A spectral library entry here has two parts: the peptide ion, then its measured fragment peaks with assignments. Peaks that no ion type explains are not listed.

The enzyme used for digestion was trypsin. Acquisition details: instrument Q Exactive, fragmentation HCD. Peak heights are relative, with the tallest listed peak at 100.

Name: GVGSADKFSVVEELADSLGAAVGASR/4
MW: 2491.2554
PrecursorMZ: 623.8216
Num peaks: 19
120.080 18 imm F
129.102 22 a2
157.097 6 b2
175.119 4 y1
201.125 5 internal SL
229.117 4 internal VE
262.150 5 y2
333.188 5 y3
358.163 9 internal VEE
390.209 100 y4
489.277 52 y5
560.315 37 y6
631.351 21 y7
644.808 6 b13-NH3^2+
653.315 7 b13^2+
688.374 76 y8
849.406 15 b9
948.479 32 b10
1047.547 7 b11
Reliability: 0.99

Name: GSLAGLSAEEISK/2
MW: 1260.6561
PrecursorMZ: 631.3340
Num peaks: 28
129.102 20 y1-H2O
130.086 5 y1-NH3
147.113 20 y1
173.128 30 internal SL-CO
185.129 6 internal LA
201.087 4 internal AE
201.123 19 internal SL
230.149 4 a3
234.145 17 y2
240.134 54 b3-H2O
242.149 4 internal LAG
258.144 33 b3
301.186 5 a4
311.172 12 b4-H2O
329.183 10 b4
330.166 10 y6-NH3^2+
347.229 15 y3
368.194 4 b5-H2O
417.162 10 internal SAEE
476.271 12 y4
481.277 5 b6-H2O
605.315 6 y5
676.350 22 y6
763.382 75 y7
876.461 26 y8
915.478 6 y9-H2O
933.489 100 y9
1004.523 55 y10
Reliability: 0.99

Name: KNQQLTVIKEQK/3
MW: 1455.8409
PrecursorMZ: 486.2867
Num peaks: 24
129.103 100 y1-H2O
130.087 20 y1-NH3
147.113 18 y1
226.120 14 b2-NH3
243.109 16 internal NQ
258.145 10 y2-NH3
275.173 14 y2
323.202 15 y5^2+
348.691 12 b6-NH3^2+
354.181 13 b3-NH3
357.202 16 b6^2+
386.203 22 y3-H2O
404.214 13 y3
480.614 22 parent-NH3^3+
482.239 38 b4-NH3
499.264 49 b4
532.315 70 y4
627.379 13 y5-H2O
645.396 84 y5
695.382 16 b6-H2O
713.393 20 b6
744.467 53 y6
812.465 19 b7
845.506 17 y7
Reliability: 0.99

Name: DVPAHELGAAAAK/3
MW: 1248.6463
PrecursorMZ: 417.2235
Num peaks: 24
129.103 24 y1-H2O
130.087 8 y1-NH3
141.102 3 internal PA-CO
143.082 2 internal AA
147.113 10 y1
169.097 8 internal PA
187.108 100 a2
200.140 2 y2-H2O
209.104 4 internal AH
215.103 13 b2
218.151 9 y2
267.110 7 internal HE
289.189 3 y3
306.157 9 internal PAH
345.859 7 y11^3+
360.228 3 y4
434.240 47 y9^2+
469.756 14 y10^2+
488.283 16 y6
509.273 7 y11-H2O^2+
518.284 39 y11^2+
601.374 18 y7
730.413 25 y8
867.478 3 y9
Reliability: 0.99